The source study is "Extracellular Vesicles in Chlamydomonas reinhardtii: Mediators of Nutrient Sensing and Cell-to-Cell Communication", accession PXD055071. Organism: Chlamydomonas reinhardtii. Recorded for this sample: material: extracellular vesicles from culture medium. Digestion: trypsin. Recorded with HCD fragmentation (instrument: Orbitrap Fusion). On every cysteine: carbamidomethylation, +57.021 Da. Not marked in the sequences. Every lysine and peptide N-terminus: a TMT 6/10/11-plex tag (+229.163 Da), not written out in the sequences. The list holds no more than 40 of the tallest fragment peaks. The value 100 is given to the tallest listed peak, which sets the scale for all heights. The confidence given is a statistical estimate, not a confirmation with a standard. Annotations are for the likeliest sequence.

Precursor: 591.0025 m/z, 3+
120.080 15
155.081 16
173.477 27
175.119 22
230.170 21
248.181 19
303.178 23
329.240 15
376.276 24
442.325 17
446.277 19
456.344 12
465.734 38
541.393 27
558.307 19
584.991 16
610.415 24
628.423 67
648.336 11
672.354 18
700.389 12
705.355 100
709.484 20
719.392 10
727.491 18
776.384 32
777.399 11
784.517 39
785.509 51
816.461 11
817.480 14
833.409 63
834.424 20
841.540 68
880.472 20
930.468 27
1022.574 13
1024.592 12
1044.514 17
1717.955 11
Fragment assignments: 175.12 y1, 446.28 y4, 648.34 y6, 705.36 y7, 776.38 y8, 833.41 y9, 930.47 y10, 465.73 y10 2+, 1044.51 y12, 329.24 b1, 442.33 b2, 541.39 b3, 628.42 b4, 727.49 b5, 784.52 b6, 841.54 b7, 610.42 b4-H2O, 709.48 b5-H2O, 584.99 p-H2O 3+, 155.08 internal GP, 230.17 whole tag
Sequences that fit:
* VLVSVGGPGAGSDALSR | confident, 99%
Mods: only the fixed ones
Chemical formula: C73[13C]4H132N21[15N]O25
Theoretical neutral mass: 1769.9839 Da
Protein: Chitinase (CHLRE_01g002787v5, A0A2K3E4S5)
Organism: Chlamydomonas reinhardtii
Order taken from the database: S12-D13, A14-S16